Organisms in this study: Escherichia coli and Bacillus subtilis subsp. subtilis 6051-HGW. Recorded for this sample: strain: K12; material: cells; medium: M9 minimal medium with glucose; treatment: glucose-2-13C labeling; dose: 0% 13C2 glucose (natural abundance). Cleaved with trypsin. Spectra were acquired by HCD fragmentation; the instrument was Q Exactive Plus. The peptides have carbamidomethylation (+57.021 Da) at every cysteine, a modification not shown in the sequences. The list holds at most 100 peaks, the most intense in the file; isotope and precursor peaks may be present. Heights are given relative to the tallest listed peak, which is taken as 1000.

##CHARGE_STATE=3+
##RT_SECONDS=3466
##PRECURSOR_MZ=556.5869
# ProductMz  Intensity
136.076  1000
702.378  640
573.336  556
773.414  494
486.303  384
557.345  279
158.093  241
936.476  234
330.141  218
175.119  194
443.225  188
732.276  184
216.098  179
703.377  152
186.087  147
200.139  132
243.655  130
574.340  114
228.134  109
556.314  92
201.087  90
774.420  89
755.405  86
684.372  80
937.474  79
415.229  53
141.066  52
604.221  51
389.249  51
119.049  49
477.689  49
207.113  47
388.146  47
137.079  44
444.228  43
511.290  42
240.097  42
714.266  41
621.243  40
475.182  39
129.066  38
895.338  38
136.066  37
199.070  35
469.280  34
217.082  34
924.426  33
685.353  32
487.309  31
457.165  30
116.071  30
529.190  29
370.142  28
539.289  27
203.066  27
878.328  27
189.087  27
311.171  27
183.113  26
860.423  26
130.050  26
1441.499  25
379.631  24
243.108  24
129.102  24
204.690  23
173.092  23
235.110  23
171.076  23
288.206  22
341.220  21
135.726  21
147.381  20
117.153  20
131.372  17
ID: NASDSEQYAESPTIR
Estimated probability: 99%
Mods: none | Elemental formula: C68H106N20O29 | Intensity explained: 72% | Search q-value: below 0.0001 | Species: Escherichia coli | Residues whose order the peaks leave open: N1-A2, S3-D4
Explained peaks:
| m/z | ion |
|---|---|
| 175.12 | y1 |
| 288.21 | y2 |
| 389.25 | y3 |
| 486.30 | y4 |
| 243.66 | y4++ |
| 573.34 | y5 |
| 702.38 | y6 |
| 773.41 | y7 |
| 936.48 | y8 |
| 186.09 | b2 |
| 388.15 | b4 |
| 475.18 | b5 |
| 604.22 | b6 |
| 732.28 | b7 |
| 895.34 | b8 |
| 469.28 | y4-NH3 |
| 684.37 | y6-H2O |
| 685.35 | y6-NH3 |
| 755.41 | y7-H2O |
| 457.17 | b5-H2O |
| 714.27 | b7-H2O |
| 158.09 | a2 |
| 173.09 | int. AE-CO |
| 189.09 | int. SE-CO |
| 199.07 | int. SE-H2O |
| 201.09 | int. AE |
| 203.07 | int. SD |
| 207.11 | int. YA-CO |
| 217.08 | int. SE |
| 235.11 | int. YA |
| 136.08 | imm Y |
| 137.08 | imm Y iso1 |
| 487.31 | y4 iso1 |
| 574.34 | y5 iso1 |
| 703.38 | y6 iso1 |
| 774.42 | y7 iso1 |
| 937.47 | y8 iso1 |